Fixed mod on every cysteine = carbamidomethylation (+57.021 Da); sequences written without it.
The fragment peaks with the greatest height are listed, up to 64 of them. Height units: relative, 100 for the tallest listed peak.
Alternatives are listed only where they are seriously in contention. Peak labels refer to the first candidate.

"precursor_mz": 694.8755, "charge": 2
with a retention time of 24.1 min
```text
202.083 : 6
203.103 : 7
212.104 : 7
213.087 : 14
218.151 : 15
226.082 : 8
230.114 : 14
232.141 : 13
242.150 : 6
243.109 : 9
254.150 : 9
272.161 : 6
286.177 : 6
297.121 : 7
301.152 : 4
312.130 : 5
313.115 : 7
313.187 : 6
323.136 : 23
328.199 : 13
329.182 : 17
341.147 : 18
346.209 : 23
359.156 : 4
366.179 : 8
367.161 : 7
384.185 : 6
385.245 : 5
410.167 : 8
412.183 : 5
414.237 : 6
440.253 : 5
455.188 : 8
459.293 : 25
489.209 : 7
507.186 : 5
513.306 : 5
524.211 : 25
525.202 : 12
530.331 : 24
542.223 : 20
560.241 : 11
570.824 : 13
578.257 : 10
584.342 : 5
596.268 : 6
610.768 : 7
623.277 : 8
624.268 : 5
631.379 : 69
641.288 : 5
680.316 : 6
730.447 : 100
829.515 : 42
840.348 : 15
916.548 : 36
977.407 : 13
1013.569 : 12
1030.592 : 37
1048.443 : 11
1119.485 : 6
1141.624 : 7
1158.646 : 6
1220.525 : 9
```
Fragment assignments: int. NS at 202.08, a2 at 203.10, int. TQ-H2O at 212.10, b2-H2O at 213.09, y2 at 218.15, int. TQ at 230.11, int. LQ at 242.15, int. QN at 243.11, int. SVV at 286.18, int. NSV at 301.15, int. ALQ at 313.19, y3-H2O at 328.20, y3-NH3 at 329.18, b3-H2O at 341.15, y3 at 346.21, b3 at 359.16, int. VTAL at 385.25, b4-H2O at 455.19, y4 at 459.29, y5-NH3 at 513.31, y5 at 530.33, b5-H2O at 542.22, y11-H2O 2+ at 570.82, y6 at 631.38, b6-H2O at 641.29, y7 at 730.45, y8 at 829.52, y9 at 916.55, y10-NH3 at 1013.57, y10 at 1030.59, y11-NH3 at 1141.62, y11 at 1158.65
Match: ETQNSVVTALQAK
Conf.: firm
Modifications: none
Backbone bonds with an ion: 10 of 12
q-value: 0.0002
Likely co-fragmented peptide: AVTAAHCWFDGR/2 at m/z 695.82, with y2 at 232.14, b3 at 272.16, b5 at 414.24, y5 at 680.32, y6 at 840.35, y7 at 977.41, y8 at 1048.44, y9 at 1119.49, y10 at 1220.53

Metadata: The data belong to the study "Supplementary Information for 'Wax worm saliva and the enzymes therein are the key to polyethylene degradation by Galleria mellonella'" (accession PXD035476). Species of origin: Galleria mellonella. Experimental condition: material: saliva; time: larva; medium: beeswax. Protease for the digest: trypsin. Data acquired on Q Exactive HF.